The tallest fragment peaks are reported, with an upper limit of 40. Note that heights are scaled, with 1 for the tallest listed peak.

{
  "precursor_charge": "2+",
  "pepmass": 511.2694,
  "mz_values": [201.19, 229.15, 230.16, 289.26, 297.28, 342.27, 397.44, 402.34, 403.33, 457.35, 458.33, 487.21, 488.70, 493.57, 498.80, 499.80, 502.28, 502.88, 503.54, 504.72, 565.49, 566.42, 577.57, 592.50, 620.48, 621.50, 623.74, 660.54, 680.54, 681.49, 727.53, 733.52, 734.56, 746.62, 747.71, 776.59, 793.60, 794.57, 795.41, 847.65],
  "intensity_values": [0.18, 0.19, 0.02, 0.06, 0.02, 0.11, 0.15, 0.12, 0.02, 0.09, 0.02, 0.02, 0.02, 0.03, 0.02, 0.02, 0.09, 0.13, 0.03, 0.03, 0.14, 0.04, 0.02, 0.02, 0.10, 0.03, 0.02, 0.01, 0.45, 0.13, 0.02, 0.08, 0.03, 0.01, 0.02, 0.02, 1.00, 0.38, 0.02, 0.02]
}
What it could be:
1) DILDYLNR, secure, 99%
Modifications: none
Calculated monoisotopic mass: 1020.5240 Da
Intensity explained: 88%
Bond coverage: 6 of 7
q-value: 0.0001
Observed mass: 1020.524 Da
Residues whose order the peaks leave open: D1-I2
Fragment ions: y2 at 289.26 | y3 at 402.34 | y4 at 565.49 | y5 at 680.54 | y6 at 793.60 | y6^2 at 397.44 | b2 at 229.15 | b3 at 342.27 | b4 at 457.35 | b5 at 620.48 | b6 at 733.52 | b7 at 847.65 | y6-17 at 776.59 | a2 at 201.19 | prec-18^2 at 502.28 | y3 13C at 403.33 | b4 13C at 458.33 | y4 13C at 566.42 | b5 13C at 621.50 | y5 13C at 681.49 | b6 13C at 734.56 | y6 13C at 794.57

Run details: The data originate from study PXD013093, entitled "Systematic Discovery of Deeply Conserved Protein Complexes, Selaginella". The sample material stems from Selaginella moellendorffii. For digestion, trypsin was used. For these measurements the instrument was Orbitrap Fusion Lumos. Fragment masses are of low resolution, good to about 0.5 m/z.